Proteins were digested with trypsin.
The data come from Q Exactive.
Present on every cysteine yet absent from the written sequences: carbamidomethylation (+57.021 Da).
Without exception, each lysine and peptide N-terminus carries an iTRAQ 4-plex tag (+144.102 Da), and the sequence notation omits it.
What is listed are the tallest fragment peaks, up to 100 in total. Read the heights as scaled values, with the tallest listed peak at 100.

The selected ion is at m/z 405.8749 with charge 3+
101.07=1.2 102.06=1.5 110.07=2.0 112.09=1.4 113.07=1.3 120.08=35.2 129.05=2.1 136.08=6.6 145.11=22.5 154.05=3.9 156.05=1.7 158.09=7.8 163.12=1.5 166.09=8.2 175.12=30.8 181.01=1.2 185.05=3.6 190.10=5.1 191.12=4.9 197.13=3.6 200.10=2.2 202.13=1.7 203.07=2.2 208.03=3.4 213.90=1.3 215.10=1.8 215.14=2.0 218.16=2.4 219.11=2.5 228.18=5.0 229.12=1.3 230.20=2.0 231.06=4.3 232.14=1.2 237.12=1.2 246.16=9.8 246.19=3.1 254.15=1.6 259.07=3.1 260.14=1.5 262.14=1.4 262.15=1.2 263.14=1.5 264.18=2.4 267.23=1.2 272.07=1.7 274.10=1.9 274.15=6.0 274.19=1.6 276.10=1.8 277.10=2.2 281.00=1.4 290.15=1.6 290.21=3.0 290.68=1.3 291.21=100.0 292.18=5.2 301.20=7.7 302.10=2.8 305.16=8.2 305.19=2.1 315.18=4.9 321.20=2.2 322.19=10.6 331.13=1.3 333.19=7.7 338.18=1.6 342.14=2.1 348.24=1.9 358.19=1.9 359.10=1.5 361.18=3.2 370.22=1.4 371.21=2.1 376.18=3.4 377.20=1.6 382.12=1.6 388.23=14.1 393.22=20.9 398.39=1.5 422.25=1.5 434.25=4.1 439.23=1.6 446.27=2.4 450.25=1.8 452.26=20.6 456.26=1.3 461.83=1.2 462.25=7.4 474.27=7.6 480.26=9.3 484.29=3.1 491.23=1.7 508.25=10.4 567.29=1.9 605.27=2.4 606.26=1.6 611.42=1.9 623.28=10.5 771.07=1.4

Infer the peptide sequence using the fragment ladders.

Given a precursor m/z of 405.8749 and a charge of 3+, the neutral mass equals 1214.603 Da.

Stepping through the y ions from the C-terminus, beginning from water plus a proton (19.018):
y1 175.12: +156.10 = R
y2 322.19: +147.07 = F
y3 393.22: +71.03 = A
y4 508.25: +115.03 = D
y5 623.28: +115.03 = D
Final y -> MH+: 592.33 = a gap, left open

The b-ion series, read from the N-terminus, with a start of 1.007 (one proton):
b1 246.16: +245.15 = T with the terminal +144.10
b2 333.19: +87.03 = S
b3 480.26: +147.07 = F

Joining the ladders at b 480.26 and y 623.28: 113.08 = L/I

It matches TSFLDDAFR, which is 1214.605 Da by calculation. The masses do not tell L from I, so that choice is not read from the ladders.

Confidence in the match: 0.99
Matched peaks: 175.12 -> y1 | 322.19 -> y2 | 393.22 -> y3 | 508.25 -> y4 | 623.28 -> y5 | 246.16 -> b1 | 333.19 -> b2 | 480.26 -> b3 | 158.09 -> y1-NH3 | 305.16 -> y2-NH3 | 491.23 -> y4-NH3 | 605.27 -> y5-H2O | 315.18 -> b2-H2O | 462.25 -> b3-H2O | 218.16 -> a1 | 305.19 -> a2 | 452.26 -> a3 | 302.10 -> int DDA | 112.09 -> Imm-R-NH3 | 120.08 -> Imm-F | 145.11 -> tag ion